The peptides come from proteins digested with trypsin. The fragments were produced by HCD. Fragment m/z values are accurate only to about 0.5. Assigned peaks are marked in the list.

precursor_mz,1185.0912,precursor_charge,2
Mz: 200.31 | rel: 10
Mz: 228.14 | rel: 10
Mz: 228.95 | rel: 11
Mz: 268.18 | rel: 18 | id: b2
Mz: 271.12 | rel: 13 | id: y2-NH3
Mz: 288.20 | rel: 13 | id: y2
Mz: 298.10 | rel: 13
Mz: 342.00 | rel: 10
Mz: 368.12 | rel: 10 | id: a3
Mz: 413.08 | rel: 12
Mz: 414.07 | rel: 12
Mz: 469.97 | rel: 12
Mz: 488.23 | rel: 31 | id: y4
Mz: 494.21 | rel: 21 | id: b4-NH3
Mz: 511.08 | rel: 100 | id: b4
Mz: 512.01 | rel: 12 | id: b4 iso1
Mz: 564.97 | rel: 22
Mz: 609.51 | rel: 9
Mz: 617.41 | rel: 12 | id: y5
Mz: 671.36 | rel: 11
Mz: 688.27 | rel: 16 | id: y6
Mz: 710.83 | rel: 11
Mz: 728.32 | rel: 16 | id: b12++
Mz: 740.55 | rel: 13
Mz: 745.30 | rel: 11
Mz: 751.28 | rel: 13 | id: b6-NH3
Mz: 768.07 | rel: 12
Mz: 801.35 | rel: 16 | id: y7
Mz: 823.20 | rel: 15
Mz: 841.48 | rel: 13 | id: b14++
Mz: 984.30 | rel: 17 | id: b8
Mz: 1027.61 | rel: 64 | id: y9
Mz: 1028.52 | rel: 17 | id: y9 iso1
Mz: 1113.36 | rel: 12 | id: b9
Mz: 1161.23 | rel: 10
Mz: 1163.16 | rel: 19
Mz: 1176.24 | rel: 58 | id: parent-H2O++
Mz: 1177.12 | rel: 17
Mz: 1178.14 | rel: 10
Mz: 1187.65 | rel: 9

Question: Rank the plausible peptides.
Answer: (pyro)-QRQDAWSEENDLLLAETVLR
Conf.: 99%

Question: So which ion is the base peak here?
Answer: The signal at m/z 511.08 is annotated b4: the first 4 residues (QRQD), charge 1+.

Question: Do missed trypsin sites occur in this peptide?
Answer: 1, after R2.

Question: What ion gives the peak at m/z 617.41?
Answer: The ion y5 accounts for m/z 617.41: the last 5 residues (ETVLR), charge 1+.